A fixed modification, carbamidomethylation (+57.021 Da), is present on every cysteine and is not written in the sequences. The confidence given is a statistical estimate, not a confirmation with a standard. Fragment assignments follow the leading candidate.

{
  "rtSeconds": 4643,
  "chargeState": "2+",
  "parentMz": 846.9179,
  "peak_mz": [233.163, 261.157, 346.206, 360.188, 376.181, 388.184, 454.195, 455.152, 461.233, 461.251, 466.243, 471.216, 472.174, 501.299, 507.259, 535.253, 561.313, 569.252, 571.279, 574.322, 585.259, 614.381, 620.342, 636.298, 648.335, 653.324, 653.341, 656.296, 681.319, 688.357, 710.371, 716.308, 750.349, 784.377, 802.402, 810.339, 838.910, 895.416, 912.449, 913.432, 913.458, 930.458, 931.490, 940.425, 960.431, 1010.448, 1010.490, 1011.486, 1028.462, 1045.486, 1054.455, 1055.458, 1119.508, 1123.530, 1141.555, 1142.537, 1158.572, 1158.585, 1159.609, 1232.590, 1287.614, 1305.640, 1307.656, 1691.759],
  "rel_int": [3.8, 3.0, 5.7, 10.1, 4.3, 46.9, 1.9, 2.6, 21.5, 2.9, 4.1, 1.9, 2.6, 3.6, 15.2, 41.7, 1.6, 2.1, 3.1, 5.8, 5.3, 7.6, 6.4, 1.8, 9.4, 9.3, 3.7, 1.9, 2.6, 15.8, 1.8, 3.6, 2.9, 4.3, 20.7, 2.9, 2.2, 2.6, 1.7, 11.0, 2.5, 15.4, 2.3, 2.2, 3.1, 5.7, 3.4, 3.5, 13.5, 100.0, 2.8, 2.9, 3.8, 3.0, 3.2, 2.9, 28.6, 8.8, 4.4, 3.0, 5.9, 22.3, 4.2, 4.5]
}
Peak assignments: {"346.206": "y3", "461.233": "y4", "574.322": "y5", "688.357": "y6", "802.402": "y7", "930.458": "y8", "1045.486": "y9", "1158.572": "y10", "1305.640": "y11", "653.324": "y11 2+", "388.184": "b3", "535.253": "b4", "648.335": "b5", "1119.508": "b9", "1232.590": "b10", "912.449": "y8-H2O", "913.432": "y8-NH3", "1028.462": "y9-NH3", "571.279": "y10-NH3 2+", "360.188": "a3", "507.259": "a4", "620.342": "a5", "233.163": "int IF-CO", "261.157": "int IF", "471.216": "int IDQN", "472.174": "int DQNN"}
Candidate: (pyro)-QYIFIDQNNIDQAK
Conf.: 99%
Modified residues: cyclisation to pyroglutamate on the N-terminus
Elemental formula: C76H113N19O25
Monoisotopic mass: 1691.8155 Da
Mass error: +3.4 ppm
Bonds covered: 9 of 13
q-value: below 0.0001
Precursor neutral mass: 1691.821 Da
Stretches of unproven order: Q1-I3, Q12-K14

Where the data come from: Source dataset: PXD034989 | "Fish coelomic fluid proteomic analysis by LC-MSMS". Proteins were digested with trypsin. What were the spectra measured on? timsTOF Pro.